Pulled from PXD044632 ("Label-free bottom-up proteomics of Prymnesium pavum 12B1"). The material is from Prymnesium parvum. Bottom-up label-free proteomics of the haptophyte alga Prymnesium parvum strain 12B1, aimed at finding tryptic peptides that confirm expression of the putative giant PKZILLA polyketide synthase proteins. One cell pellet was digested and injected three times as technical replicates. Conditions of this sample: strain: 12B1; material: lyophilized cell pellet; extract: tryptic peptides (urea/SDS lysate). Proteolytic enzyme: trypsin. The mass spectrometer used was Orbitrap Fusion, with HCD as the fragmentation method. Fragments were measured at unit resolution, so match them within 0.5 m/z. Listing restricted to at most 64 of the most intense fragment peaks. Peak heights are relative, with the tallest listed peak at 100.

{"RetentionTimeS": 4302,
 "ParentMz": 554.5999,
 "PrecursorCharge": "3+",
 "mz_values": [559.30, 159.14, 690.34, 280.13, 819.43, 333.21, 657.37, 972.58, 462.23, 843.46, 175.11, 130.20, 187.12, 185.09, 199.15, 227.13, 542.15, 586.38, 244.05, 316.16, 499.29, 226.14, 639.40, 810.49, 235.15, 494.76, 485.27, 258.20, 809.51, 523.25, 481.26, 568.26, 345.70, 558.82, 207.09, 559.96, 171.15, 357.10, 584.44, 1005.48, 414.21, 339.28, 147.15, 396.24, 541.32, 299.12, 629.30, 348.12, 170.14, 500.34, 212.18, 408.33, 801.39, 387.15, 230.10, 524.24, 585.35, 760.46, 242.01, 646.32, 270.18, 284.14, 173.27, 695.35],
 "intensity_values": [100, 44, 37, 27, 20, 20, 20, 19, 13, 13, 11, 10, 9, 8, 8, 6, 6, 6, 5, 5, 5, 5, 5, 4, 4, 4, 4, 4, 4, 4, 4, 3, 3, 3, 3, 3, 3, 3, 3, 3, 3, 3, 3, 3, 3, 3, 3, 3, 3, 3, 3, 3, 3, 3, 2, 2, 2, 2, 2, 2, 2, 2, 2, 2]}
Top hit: DKLGATAWEMPEGTR (prob. 99%)
PTMs: none | Error: -6.0 ppm | Bond coverage: 10 of 14 | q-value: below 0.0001 | Protein's organism: Prymnesium parvum | Measured neutral mass: 1660.778 Da
Peak annotations: 175.11: y1 | 333.21: y3 | 462.23: y4 | 559.30: y5 | 280.13: y5^2 | 690.34: y6 | 819.43: y7 | 1005.48: y8 | 414.21: b4 | 485.27: b5 | 586.38: b6 | 657.37: b7 | 843.46: b8 | 972.58: b9 | 258.20: y2-H2O | 316.16: y3-NH3 | 541.32: y5-H2O | 801.39: y7-H2O | 226.14: b2-H2O | 227.13: b2-NH3 | 396.24: b4-H2O | 639.40: b7-H2O | 159.14: imm. W